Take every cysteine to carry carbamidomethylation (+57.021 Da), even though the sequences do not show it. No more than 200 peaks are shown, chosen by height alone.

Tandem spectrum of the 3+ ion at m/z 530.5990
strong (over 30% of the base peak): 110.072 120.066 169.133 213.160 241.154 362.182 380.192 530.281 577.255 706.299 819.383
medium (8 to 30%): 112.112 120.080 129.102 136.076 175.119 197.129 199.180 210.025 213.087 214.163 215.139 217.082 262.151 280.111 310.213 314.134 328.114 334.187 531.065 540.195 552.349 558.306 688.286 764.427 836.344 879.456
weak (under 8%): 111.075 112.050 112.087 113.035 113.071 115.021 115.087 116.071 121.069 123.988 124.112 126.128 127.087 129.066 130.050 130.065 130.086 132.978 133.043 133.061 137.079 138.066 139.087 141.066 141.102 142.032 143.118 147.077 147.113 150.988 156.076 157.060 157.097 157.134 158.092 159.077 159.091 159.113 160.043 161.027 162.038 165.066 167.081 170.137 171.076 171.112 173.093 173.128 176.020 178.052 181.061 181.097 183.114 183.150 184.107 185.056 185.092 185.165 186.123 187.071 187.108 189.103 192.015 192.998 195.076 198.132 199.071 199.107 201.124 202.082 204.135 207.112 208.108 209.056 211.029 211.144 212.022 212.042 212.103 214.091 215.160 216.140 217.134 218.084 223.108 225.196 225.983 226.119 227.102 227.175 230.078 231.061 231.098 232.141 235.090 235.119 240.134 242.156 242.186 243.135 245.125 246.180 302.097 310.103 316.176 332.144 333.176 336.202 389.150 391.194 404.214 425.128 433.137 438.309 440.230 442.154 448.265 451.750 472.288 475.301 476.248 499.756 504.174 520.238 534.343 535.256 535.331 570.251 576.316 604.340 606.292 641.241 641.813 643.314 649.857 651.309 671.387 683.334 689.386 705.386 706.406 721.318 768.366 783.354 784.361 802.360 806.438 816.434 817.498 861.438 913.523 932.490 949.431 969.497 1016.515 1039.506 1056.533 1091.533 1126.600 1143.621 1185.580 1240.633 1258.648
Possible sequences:
  ELHPVLKNPDDPDT 99%
PTMs: none | Monoisotopic mass: 1588.7733 Da | Mass error: +1.2 ppm | Explained intensity: 28% | Backbone bonds with an ion: 9 of 13 | From protein: Filaggrin-2 (FLG2, Q5D862) | Position in protein: 40-53 | Taxon: Homo sapiens | Cleavage: one end was not made by the enzyme
Annotated peaks: 110.072 = immonium H, 111.075 = immonium H isotope, 120.066 = y1, 121.069 = y1 isotope, 215.139 = a2, 217.082 = y2-H2O, 218.084 = y2-H2O isotope, 235.090 = y2, 243.135 = b2, 310.213 = int PVL, 314.134 = y3-H2O, 328.114 = int PDD, 332.144 = y3, 334.187 = int HPV, 336.202 = b6-H2O 2+, 362.182 = b3-H2O, 380.192 = b3, 438.309 = int PVLK, 442.154 = int NPDD, 540.195 = int PDDPD, 552.349 = int PVLKN, 558.306 = b5-H2O, 576.316 = b5, 641.241 = y6-H2O, 671.387 = b6-H2O, 689.386 = b6, 817.498 = b7, 913.523 = b8-H2O, 1126.600 = b10-NH3, 1143.621 = b10, 1240.633 = b11-H2O, 1258.648 = b11

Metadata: Organism(s): Homo sapiens. Sample details: material: eccrine sweat; clinical group: healthy. The proteins underwent trypsin digestion. Spectrometer: Q Exactive Plus. Fragment m/z values are singly charged equivalents where a charge could be assigned, and as recorded otherwise.